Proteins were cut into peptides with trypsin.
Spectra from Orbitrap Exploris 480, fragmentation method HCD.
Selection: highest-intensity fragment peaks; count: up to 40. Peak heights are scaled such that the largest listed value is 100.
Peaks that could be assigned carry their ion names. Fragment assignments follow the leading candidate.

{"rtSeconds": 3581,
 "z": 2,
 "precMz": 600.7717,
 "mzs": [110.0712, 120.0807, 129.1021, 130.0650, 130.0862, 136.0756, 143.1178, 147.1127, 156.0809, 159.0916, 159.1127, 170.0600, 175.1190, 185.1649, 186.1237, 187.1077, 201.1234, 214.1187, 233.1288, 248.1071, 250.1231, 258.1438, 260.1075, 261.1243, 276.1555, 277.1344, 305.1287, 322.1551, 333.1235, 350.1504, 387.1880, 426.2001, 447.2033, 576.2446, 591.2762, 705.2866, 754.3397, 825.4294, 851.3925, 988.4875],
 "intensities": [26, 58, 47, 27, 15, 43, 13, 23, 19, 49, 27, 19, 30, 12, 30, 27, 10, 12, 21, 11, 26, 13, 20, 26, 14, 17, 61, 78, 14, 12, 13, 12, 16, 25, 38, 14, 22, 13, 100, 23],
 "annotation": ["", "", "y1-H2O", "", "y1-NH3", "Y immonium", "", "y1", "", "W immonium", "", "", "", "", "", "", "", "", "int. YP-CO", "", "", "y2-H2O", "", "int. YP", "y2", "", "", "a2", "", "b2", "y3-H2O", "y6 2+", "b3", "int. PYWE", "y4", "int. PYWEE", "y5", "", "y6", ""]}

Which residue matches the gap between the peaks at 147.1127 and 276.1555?
They sit 129.0428 apart, and that matches glutamate (E) (residue mass 129.0426).

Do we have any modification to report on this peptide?
No, there is none to report.

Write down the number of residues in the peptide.
The peptide has 8 residues.

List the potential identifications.
WYPYWEEK (0.99)